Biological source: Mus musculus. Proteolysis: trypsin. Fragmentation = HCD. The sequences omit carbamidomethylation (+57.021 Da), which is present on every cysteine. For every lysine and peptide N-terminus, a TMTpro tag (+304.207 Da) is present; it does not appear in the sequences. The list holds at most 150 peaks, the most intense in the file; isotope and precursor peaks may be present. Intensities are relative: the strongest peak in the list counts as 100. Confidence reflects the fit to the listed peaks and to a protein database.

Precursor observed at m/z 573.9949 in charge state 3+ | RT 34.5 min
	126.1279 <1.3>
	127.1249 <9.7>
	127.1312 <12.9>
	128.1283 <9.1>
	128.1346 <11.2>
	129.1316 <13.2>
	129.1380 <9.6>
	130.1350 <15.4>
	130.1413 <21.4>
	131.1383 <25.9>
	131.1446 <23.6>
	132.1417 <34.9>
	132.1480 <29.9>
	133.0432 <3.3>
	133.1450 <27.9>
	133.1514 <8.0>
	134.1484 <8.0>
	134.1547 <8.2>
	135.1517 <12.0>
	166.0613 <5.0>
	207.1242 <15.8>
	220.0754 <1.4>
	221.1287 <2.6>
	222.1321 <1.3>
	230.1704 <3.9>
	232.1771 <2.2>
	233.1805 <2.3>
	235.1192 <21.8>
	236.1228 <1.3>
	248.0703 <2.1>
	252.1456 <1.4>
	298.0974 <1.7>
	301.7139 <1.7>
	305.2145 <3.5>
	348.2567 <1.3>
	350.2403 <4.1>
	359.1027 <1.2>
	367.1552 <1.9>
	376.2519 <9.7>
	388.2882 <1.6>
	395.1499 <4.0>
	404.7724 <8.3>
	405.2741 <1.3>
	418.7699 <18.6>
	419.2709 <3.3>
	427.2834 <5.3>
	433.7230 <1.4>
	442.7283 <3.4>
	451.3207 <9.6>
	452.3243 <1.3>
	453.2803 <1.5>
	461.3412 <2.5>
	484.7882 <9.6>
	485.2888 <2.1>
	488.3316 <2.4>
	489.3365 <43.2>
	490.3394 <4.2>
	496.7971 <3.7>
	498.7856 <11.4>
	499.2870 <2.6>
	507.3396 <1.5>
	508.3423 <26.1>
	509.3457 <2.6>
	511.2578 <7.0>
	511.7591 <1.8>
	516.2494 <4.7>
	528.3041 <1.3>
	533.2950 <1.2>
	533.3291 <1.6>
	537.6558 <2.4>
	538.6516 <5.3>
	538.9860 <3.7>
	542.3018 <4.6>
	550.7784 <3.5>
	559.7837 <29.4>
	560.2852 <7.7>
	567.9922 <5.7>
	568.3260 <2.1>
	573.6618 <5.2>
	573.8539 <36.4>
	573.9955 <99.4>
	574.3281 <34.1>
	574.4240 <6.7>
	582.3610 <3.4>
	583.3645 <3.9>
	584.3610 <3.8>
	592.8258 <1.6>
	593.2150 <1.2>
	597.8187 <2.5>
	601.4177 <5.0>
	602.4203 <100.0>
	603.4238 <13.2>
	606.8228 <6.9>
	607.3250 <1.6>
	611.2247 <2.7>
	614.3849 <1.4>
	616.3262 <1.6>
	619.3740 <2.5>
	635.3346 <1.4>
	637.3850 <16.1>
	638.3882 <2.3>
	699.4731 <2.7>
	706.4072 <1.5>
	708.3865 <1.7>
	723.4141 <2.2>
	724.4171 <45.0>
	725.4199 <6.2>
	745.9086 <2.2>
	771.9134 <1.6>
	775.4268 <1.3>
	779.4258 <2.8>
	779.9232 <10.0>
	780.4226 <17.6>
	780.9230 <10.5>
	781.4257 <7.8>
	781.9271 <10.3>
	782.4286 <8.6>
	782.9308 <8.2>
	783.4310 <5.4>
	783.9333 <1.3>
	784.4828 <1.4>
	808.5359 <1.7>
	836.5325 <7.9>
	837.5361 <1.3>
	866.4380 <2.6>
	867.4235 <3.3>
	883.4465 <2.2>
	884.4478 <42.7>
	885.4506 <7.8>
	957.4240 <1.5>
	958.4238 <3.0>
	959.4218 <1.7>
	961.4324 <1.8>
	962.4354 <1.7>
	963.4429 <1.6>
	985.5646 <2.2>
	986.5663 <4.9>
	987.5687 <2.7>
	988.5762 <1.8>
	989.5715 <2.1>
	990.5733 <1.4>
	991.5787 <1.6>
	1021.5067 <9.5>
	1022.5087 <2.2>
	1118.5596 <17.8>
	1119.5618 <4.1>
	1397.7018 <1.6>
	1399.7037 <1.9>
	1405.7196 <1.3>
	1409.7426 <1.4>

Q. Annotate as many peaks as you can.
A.
- 451.3207: y1
- 508.3423: y2
- 637.3850: y3
- 724.4171: y4
- 884.4478: y5
- 442.7283: y5 2+
- 1021.5067: y6
- 511.2578: y6 2+
- 1118.5596: y7
- 559.7837: y7 2+
- 616.3262: y8 2+
- 376.2519: b1
- 489.3365: b2
- 602.4203: b3
- 699.4731: b4
- 836.5325: b5
- 418.7699: b5 2+
- 498.7856: b6 2+
- 542.3018: b7 2+
- 606.8228: b8 2+
- 635.3346: b9 2+
- 619.3740: y3-H2O
- 706.4072: y4-H2O
- 866.4380: y5-H2O
- 867.4235: y5-NH3
- 433.7230: y5-H2O 2+
- 550.7784: y7-H2O 2+
- 533.2950: b7-H2O 2+
- 597.8187: b8-H2O 2+
- 348.2567: a1
- 461.3412: a2
- 808.5359: a5
- 567.9922: parent-H2O 3+
- 573.9955: parent 3+
- 207.1242: int PH-CO
- 220.0754: int CS-CO
- 235.1192: int PH
- 248.0703: int CS
- 298.0974: int HC
- 395.1499: int PHC
- 611.2247: int PHCSE
- 133.0432: immonium C(cam)
- 305.2145: tag ion
- 126.1279: reporter ion
- 127.1249: reporter ion
- 127.1312: reporter ion
- 128.1283: reporter ion
- 128.1346: reporter ion
- 129.1316: reporter ion
- 129.1380: reporter ion
- 130.1350: reporter ion
- 130.1413: reporter ion
- 131.1383: reporter ion
- 131.1446: reporter ion
- 132.1417: reporter ion
- 132.1480: reporter ion
- 133.1450: reporter ion
- 133.1514: reporter ion
- 134.1484: reporter ion
- 134.1547: reporter ion
- 135.1517: reporter ion
- 236.1228: int PH isotope
- 419.2709: b5 2+ isotope
- 452.3243: y1 isotope
- 490.3394: b2 isotope
- 499.2870: b6 2+ isotope
- 509.3457: y2 isotope
- 511.7591: y6 2+ isotope
- 560.2852: y7 2+ isotope
- 568.3260: parent-H2O 3+ isotope
- 574.3281: parent 3+ isotope
- 603.4238: b3 isotope
- 607.3250: b8 2+ isotope
- 638.3882: y3 isotope
- 725.4199: y4 isotope
- 837.5361: b5 isotope
- 885.4506: y5 isotope
- 1022.5087: y6 isotope
- 1119.5618: y7 isotope

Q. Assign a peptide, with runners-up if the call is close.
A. ALIPHCSEGK (prob. 0.99)

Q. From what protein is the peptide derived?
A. Endonuclease domain-containing 1 protein (Endod1, Q8C522), residues 185 to 194.

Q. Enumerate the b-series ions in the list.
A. b1, b2, b3, b4, b5, b6, b7, b8 and b9.

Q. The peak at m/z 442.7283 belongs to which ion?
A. The m/z 442.7283 peak is y5 2+, meaning the last 5 residues (CSEGK), charge 2+.